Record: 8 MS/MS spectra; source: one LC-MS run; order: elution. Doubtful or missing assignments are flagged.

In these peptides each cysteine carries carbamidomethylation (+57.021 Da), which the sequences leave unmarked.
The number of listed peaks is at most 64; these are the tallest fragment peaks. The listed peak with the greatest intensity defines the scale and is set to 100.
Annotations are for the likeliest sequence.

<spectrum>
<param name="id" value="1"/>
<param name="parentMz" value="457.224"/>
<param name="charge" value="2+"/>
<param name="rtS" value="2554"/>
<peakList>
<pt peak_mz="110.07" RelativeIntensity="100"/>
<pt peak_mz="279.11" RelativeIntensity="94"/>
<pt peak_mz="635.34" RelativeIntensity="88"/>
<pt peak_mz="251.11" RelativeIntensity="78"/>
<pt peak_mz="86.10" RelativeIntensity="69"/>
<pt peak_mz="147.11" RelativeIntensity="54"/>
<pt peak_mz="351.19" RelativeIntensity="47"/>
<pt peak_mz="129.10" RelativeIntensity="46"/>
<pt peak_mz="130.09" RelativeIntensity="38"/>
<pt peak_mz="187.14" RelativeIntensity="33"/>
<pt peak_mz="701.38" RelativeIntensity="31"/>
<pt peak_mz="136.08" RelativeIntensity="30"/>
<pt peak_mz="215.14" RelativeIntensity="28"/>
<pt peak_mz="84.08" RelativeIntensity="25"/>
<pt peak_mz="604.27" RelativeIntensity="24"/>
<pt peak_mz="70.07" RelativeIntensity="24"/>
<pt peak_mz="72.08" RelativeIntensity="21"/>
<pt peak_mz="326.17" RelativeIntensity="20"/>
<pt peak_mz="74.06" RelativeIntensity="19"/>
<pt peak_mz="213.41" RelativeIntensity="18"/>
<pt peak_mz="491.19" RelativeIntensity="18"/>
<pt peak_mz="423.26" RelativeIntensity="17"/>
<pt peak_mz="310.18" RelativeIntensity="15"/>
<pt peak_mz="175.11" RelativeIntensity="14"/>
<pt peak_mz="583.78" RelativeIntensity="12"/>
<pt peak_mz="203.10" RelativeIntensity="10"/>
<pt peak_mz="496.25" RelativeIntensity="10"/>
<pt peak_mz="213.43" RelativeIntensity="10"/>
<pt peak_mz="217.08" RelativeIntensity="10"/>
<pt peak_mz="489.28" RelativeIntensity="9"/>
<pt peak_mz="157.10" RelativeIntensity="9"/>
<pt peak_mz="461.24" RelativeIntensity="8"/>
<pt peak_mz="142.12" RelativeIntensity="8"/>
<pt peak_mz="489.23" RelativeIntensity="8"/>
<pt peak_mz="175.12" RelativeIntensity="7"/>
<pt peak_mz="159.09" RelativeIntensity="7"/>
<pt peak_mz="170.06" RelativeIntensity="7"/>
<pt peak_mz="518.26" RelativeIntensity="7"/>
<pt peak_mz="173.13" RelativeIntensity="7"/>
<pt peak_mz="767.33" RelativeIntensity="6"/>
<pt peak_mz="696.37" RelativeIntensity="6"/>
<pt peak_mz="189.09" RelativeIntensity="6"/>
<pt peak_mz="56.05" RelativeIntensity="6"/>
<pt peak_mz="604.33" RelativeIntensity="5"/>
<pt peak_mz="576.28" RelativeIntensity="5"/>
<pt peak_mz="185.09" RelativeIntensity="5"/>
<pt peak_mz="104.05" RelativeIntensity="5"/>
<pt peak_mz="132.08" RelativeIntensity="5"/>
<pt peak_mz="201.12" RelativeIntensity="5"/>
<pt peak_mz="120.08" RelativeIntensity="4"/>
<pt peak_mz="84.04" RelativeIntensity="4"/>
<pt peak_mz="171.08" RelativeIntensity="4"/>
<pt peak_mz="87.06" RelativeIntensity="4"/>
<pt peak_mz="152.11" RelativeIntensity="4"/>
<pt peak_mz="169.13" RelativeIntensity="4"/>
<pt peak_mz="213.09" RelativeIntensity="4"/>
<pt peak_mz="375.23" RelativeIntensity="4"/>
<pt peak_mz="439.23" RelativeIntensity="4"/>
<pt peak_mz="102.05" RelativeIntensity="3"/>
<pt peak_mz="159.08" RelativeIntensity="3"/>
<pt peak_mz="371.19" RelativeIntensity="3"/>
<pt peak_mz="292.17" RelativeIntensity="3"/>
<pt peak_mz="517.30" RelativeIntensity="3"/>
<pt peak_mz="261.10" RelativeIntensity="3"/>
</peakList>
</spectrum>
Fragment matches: none made
Assignment: unknown

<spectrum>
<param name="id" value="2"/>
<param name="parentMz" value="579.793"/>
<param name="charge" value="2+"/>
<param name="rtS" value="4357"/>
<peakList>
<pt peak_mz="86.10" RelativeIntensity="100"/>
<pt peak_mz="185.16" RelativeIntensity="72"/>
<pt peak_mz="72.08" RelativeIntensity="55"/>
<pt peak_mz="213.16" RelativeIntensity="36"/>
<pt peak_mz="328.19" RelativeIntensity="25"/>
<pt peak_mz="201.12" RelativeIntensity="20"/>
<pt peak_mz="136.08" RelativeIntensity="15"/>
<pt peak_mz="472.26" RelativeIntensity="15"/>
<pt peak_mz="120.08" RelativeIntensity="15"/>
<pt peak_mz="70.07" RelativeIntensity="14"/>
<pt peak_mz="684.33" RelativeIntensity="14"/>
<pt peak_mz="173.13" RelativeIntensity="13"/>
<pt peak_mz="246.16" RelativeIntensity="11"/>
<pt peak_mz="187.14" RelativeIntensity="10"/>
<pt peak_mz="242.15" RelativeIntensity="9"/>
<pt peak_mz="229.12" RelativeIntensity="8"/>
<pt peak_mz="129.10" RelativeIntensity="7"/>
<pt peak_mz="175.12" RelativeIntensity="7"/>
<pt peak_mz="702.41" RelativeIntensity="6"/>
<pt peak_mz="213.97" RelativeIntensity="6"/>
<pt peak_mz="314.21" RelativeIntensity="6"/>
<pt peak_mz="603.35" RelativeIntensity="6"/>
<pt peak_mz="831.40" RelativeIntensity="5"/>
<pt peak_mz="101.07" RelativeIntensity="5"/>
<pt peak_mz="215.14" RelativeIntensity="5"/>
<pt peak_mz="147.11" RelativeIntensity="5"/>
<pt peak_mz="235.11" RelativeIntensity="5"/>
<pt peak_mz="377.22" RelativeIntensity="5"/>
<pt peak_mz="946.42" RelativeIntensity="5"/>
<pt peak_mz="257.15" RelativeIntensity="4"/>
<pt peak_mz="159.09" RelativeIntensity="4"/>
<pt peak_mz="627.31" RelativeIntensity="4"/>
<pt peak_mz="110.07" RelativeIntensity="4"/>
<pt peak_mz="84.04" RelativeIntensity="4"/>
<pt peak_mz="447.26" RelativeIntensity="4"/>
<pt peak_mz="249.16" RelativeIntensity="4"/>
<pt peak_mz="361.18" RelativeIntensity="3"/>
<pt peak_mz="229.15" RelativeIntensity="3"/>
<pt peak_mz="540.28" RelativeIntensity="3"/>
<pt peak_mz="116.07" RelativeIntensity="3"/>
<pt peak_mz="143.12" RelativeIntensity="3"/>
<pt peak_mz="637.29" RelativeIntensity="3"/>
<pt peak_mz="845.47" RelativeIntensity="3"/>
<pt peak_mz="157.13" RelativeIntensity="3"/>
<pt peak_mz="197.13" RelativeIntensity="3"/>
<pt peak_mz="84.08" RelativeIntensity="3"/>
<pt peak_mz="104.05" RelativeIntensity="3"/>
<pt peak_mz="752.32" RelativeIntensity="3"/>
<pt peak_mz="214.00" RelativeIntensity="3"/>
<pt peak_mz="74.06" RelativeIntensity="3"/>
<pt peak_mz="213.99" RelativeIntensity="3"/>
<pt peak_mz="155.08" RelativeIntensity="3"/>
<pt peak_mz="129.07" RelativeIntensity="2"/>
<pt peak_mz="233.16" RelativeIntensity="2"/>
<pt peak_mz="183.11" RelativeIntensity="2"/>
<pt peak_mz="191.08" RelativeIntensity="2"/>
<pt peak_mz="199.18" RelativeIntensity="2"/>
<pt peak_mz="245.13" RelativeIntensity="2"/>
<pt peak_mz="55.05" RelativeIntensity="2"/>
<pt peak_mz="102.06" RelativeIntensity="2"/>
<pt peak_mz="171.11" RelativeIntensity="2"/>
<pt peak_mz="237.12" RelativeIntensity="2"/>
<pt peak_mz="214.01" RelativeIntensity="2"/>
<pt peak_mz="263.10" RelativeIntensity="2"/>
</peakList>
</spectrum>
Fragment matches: none made
Assignment: no confident match

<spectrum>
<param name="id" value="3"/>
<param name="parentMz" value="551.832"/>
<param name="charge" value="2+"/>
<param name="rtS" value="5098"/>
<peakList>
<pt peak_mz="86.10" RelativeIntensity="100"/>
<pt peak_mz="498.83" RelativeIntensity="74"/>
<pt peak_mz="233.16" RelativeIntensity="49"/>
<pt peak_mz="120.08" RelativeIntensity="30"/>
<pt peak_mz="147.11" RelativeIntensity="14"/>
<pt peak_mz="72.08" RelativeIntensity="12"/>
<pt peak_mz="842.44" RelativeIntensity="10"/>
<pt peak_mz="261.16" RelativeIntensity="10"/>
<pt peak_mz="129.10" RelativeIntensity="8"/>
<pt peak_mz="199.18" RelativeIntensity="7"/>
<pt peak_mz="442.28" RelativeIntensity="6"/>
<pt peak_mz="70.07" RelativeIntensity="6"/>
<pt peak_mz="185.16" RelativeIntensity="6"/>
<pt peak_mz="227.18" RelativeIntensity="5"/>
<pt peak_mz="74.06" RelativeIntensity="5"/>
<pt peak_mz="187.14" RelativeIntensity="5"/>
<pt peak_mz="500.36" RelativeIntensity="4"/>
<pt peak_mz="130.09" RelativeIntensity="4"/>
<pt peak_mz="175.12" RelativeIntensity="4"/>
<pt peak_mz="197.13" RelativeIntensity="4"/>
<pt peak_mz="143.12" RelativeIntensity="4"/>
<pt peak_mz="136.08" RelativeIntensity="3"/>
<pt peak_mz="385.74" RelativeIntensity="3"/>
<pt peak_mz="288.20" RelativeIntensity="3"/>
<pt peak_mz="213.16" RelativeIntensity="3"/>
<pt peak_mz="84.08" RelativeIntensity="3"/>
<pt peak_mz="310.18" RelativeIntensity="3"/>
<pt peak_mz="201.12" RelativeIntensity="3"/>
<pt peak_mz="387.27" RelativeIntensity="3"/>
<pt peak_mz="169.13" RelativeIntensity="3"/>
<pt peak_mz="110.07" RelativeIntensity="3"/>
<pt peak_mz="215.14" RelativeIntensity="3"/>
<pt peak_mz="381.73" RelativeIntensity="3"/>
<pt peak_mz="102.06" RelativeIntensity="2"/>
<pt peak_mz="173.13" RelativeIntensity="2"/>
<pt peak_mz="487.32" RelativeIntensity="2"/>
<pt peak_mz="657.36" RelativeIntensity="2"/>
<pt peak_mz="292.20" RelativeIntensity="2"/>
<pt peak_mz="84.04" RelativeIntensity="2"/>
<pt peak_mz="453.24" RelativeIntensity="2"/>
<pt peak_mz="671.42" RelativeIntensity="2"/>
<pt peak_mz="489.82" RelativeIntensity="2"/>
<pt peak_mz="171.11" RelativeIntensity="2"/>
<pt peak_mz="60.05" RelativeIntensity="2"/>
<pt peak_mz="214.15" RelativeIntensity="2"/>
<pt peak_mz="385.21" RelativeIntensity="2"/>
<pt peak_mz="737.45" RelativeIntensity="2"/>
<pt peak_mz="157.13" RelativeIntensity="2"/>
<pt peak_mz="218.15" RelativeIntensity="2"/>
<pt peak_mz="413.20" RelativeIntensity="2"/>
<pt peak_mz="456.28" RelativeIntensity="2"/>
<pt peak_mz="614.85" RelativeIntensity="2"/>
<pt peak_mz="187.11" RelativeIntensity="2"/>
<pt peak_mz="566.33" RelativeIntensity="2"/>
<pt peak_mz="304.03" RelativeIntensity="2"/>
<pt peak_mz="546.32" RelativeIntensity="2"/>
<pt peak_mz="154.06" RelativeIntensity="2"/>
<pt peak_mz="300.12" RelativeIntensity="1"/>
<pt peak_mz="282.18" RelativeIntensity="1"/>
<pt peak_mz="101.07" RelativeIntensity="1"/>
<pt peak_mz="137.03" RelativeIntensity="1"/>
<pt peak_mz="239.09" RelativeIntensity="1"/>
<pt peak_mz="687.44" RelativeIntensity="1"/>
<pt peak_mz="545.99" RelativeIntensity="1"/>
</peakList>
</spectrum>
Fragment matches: none made
Assignment: none found

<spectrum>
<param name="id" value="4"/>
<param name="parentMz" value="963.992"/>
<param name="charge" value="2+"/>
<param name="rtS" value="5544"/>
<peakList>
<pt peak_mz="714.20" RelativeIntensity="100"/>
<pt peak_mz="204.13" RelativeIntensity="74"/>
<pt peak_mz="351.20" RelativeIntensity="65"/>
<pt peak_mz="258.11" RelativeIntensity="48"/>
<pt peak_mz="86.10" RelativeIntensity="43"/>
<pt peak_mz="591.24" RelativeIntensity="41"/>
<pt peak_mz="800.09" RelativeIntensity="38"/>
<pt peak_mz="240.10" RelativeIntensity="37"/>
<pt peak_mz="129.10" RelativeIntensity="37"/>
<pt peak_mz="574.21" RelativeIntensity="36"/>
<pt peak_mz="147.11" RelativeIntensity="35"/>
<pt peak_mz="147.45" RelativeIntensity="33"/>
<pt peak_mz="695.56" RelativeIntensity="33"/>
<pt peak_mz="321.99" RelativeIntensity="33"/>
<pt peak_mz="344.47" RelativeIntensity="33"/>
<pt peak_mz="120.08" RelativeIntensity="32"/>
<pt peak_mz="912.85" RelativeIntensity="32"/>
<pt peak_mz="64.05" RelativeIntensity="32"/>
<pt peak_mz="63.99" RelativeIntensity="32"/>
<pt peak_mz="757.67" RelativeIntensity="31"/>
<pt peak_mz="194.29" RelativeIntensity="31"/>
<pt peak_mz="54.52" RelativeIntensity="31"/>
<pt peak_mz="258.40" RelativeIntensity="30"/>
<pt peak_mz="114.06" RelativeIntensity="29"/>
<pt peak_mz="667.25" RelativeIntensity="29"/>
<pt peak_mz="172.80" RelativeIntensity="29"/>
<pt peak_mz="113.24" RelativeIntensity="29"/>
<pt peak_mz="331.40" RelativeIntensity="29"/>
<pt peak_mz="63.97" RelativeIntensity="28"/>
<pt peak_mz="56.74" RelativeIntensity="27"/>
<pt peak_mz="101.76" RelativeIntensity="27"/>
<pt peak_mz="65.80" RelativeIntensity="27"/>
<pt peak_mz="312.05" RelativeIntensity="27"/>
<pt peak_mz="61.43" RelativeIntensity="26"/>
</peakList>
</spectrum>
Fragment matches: none made
Assignment: no reliable match

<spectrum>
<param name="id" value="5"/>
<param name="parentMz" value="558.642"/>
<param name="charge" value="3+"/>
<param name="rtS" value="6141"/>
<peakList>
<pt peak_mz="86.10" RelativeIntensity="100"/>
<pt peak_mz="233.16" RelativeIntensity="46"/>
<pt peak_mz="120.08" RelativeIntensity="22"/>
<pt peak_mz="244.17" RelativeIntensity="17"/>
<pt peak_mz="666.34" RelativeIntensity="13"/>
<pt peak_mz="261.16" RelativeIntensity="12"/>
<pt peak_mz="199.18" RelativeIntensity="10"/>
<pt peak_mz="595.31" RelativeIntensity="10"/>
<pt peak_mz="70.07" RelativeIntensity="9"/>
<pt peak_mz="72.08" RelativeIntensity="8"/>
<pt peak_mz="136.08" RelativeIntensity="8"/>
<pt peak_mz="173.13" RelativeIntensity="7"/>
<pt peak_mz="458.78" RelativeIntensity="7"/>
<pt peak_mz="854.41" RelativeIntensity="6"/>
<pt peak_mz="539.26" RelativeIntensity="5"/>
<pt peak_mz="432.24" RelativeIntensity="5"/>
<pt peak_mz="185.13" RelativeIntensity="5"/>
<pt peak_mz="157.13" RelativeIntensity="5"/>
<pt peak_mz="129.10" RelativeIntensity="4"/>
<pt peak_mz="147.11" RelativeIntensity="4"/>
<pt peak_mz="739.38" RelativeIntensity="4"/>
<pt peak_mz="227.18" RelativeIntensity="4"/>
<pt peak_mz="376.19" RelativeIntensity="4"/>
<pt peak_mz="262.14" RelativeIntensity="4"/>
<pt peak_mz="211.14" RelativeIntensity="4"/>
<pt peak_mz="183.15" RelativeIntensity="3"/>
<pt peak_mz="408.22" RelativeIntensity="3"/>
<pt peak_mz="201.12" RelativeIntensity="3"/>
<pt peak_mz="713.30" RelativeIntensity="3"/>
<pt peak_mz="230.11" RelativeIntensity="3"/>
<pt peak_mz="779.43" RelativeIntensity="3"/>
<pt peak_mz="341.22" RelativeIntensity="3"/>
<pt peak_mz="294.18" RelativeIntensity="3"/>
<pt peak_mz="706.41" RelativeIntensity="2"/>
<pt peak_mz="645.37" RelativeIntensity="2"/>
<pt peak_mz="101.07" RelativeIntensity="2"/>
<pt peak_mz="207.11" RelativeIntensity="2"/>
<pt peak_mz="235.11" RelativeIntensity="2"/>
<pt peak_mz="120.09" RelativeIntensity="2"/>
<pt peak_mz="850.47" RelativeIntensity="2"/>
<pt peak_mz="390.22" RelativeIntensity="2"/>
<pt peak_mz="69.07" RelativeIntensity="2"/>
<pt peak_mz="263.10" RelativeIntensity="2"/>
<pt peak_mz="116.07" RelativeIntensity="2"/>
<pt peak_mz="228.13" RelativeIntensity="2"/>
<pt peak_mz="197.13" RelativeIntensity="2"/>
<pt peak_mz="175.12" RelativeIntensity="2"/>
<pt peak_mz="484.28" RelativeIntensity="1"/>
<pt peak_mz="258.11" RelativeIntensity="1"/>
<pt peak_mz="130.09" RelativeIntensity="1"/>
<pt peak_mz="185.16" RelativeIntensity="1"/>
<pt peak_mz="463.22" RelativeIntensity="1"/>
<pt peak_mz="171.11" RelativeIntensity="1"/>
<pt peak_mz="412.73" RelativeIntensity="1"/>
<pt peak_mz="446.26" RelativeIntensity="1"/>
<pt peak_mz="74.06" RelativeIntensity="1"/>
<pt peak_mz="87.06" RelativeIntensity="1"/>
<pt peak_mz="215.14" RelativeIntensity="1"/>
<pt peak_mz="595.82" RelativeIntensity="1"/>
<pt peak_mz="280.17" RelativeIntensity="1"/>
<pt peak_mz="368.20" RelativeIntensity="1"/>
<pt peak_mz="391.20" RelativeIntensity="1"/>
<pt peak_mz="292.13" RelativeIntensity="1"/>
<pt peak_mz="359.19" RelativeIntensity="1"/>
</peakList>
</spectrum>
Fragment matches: none made
Assignment: no peptide assigned

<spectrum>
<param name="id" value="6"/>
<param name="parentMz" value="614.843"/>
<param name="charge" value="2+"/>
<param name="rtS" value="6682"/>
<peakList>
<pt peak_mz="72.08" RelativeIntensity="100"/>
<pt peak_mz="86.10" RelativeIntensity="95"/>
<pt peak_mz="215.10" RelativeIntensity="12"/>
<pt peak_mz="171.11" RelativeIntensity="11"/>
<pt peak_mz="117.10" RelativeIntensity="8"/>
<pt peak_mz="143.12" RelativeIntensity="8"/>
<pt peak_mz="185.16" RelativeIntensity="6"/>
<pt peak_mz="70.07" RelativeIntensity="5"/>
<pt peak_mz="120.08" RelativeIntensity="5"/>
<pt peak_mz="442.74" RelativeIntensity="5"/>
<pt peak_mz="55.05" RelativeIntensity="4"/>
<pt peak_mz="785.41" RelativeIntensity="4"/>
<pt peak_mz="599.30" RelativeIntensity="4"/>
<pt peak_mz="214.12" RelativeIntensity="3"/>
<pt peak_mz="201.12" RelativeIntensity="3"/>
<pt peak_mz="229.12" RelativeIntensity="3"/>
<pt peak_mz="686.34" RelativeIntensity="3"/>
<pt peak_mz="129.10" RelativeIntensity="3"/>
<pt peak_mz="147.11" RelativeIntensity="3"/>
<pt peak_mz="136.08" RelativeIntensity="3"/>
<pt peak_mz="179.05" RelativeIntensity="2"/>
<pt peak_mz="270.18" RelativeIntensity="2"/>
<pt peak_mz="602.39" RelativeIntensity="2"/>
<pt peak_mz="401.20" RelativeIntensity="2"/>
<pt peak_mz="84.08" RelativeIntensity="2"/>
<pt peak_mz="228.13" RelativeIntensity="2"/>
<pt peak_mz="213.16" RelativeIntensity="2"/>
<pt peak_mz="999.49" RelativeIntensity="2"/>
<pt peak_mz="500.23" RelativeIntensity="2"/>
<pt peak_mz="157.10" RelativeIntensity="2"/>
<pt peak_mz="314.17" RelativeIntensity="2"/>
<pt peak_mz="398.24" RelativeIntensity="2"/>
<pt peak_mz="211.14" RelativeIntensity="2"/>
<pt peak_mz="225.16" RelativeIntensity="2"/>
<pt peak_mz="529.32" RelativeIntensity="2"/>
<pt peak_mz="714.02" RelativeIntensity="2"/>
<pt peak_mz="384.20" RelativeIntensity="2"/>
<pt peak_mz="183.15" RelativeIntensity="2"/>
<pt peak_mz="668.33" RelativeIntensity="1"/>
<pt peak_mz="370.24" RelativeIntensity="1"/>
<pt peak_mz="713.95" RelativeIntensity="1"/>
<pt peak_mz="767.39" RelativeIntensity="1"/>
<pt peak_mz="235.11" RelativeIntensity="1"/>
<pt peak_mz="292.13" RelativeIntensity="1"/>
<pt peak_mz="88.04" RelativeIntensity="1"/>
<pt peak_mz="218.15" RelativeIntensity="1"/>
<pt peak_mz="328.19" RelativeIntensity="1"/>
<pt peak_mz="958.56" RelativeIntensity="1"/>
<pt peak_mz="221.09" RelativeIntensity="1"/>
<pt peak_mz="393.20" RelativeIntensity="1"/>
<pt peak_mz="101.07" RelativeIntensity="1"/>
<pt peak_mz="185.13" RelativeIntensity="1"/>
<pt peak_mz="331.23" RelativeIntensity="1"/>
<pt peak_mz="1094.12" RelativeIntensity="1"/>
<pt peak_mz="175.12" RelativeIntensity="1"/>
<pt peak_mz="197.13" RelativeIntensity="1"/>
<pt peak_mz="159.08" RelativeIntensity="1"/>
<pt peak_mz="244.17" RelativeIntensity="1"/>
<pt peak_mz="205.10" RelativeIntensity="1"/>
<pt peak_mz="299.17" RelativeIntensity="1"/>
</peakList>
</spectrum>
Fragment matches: none made
Assignment: unassigned
Part of the spectrum fits: GIVGADLASILAK, charge 2, m/z 614.37; its peaks: 147.11 y1 | 171.11 b2 | 218.15 y2 | 270.18 b3 | 331.23 y3 | 398.24 b5 | 602.39 y6 | 958.56 y10

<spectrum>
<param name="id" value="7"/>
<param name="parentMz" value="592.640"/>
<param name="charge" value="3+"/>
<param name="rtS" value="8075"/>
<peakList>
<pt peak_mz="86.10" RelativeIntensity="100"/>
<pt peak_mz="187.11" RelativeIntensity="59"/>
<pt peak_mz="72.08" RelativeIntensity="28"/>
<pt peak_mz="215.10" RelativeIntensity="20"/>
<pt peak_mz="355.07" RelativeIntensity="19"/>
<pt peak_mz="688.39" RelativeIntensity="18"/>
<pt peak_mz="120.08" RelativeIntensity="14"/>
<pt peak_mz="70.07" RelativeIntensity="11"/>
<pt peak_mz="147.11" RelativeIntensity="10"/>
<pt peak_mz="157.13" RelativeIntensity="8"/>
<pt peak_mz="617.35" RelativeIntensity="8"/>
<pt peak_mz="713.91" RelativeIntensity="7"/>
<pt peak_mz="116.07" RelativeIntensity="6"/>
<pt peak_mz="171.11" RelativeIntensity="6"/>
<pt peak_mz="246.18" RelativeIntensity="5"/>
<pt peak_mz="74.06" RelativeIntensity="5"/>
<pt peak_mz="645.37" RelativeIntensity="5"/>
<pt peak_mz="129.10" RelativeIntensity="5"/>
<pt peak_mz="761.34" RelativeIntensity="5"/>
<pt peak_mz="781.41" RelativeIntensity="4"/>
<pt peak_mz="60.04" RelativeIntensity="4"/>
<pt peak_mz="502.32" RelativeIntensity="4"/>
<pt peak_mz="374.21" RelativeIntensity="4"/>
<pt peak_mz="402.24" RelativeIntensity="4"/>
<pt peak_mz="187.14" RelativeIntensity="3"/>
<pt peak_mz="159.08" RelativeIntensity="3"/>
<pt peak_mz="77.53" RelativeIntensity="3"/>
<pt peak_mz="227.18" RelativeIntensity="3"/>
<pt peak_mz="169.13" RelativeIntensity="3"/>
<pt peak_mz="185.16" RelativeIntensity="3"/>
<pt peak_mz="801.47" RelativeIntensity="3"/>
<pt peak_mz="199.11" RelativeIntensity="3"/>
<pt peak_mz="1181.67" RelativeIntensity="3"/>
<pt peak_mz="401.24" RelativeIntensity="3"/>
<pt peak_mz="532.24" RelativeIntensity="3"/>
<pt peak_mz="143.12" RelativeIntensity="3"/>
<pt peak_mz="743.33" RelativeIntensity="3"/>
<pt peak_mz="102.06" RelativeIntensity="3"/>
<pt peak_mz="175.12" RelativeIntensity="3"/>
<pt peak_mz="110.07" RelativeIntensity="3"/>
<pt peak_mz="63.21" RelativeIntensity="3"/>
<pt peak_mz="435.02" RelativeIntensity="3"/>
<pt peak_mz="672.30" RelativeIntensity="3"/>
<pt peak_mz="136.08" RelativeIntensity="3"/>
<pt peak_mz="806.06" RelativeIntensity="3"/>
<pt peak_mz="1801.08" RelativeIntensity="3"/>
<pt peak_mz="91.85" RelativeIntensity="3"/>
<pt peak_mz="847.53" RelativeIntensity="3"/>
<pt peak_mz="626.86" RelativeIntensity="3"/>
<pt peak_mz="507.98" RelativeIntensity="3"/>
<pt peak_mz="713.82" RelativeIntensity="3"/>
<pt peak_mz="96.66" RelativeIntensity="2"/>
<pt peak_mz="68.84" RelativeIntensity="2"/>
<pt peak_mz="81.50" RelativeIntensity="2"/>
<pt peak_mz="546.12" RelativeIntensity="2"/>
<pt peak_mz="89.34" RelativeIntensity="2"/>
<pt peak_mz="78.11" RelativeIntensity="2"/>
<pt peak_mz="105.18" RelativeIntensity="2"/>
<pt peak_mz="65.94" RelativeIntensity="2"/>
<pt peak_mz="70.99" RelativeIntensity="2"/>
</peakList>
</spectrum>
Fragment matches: none made
Assignment: unknown

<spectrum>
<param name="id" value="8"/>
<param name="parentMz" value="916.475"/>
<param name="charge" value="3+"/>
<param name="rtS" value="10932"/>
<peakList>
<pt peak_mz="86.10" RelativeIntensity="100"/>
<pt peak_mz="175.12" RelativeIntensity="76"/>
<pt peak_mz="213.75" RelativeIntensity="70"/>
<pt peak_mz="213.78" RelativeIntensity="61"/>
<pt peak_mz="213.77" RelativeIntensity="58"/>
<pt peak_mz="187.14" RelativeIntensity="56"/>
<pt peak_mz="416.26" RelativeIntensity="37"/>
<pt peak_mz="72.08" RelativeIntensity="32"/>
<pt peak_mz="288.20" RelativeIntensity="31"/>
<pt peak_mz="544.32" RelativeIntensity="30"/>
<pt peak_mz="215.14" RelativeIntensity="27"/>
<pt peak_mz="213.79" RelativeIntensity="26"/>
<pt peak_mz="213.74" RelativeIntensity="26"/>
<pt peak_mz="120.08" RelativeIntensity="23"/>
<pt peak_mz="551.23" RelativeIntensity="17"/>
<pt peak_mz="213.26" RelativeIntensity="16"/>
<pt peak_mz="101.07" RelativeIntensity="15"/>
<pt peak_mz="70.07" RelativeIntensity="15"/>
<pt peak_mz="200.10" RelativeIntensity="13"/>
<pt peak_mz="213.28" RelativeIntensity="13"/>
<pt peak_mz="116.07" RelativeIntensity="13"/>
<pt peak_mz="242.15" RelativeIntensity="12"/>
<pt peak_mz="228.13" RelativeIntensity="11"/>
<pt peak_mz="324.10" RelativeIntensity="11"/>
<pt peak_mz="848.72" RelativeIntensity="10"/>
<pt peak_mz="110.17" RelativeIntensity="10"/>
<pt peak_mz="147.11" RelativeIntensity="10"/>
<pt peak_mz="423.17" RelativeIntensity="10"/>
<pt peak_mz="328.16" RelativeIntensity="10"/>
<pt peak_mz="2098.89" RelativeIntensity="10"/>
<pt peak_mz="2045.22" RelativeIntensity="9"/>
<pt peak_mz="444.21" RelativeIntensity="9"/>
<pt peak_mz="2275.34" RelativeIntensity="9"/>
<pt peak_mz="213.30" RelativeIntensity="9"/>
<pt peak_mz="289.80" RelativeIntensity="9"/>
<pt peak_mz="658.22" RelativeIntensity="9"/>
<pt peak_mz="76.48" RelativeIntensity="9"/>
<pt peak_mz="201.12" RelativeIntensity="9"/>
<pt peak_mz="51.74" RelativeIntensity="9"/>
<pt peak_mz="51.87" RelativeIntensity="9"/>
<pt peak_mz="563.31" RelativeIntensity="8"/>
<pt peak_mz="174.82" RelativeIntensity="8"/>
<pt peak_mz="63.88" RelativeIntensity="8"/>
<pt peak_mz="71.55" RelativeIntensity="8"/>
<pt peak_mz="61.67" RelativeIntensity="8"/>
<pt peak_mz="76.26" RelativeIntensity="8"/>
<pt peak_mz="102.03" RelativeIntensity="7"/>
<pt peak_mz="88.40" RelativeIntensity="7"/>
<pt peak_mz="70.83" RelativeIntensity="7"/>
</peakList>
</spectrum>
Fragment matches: none made
Assignment: unknown

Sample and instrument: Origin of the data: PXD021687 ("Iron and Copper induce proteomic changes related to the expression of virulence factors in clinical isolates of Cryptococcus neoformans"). The sample is from Cryptococcus neoformans VNI. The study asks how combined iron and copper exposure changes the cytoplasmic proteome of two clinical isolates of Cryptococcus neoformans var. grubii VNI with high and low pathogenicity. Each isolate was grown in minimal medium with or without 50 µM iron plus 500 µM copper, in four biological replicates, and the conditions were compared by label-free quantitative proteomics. Conditions of this sample: strain: clinical isolate 2807 (VNI); material: cytoplasmic protein extract of yeast cells; medium: minimal medium. Enzyme used for proteolysis: trypsin. The instrument was Q Exactive HF.